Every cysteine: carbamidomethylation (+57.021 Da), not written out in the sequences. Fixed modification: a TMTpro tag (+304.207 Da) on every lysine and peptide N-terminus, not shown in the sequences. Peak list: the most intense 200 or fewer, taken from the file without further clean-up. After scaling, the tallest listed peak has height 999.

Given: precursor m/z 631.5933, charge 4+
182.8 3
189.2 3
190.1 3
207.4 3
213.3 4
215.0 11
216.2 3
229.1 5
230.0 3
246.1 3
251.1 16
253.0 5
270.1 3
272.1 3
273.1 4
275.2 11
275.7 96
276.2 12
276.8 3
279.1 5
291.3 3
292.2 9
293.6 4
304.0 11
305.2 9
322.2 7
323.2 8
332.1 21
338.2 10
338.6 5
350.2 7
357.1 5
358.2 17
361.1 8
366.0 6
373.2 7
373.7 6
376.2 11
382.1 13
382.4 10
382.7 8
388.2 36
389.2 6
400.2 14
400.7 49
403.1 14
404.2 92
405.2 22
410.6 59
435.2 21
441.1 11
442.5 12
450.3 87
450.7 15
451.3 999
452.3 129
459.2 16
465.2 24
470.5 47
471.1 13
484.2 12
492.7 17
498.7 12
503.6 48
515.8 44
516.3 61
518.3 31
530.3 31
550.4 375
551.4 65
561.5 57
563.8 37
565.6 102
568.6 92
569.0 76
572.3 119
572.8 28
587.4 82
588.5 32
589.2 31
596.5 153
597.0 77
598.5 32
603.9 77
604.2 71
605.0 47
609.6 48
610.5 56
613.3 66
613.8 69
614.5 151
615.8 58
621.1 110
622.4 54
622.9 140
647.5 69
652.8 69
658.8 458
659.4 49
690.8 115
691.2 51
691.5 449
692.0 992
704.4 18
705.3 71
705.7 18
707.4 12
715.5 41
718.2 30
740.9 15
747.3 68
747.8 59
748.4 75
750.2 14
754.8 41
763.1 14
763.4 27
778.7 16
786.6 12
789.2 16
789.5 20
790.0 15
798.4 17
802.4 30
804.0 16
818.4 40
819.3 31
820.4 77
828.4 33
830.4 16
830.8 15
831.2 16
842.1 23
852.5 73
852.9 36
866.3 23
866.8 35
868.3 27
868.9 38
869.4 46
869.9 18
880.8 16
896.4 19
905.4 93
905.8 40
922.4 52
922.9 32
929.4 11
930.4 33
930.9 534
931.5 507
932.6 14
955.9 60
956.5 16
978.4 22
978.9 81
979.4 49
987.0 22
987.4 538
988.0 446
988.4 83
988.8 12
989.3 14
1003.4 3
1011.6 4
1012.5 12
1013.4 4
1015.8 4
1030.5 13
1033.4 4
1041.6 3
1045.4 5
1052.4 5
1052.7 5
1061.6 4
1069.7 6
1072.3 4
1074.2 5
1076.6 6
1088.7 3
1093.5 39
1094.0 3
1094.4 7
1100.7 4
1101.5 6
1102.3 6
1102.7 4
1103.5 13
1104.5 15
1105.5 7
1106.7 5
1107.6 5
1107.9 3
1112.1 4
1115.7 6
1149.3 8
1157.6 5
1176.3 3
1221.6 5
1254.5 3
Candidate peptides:
#1 ETNNGPLISDRDDELVK, probability 99%
Modifications: only the fixed ones | Explained intensity: 30% | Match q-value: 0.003 | Source protein: Penicillin amidase (KY5_3385c, A0A291QA90) | Position in protein: 436-452 | Stretches of unproven order: E1-N4, P6-I8, D10-E14
Ions assigned: {"275.7": "y2++", "451.3": "y1", "452.3": "y1 13C", "550.4": "y2", "551.4": "y2 13C", "572.3": "b8++", "647.5": "y8++", "690.8": "y9++", "763.4": "b4", "802.4": "b5-H2O", "820.4": "b5", "852.5": "y12++", "930.9": "b14++", "978.9": "b15-H2O++ or b15-NH3++", "987.4": "b15++"}

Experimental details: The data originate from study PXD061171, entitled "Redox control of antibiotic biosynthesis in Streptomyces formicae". Organism(s): Streptomyces formicae. Conditions of this sample: material: whole-cell biomass; medium: SFM agar; time: 5 days growth. Proteolysis: trypsin. Spectra were acquired by CID fragmentation; the instrument was Orbitrap Eclipse. Fragment m/z values are accurate only to about 0.5.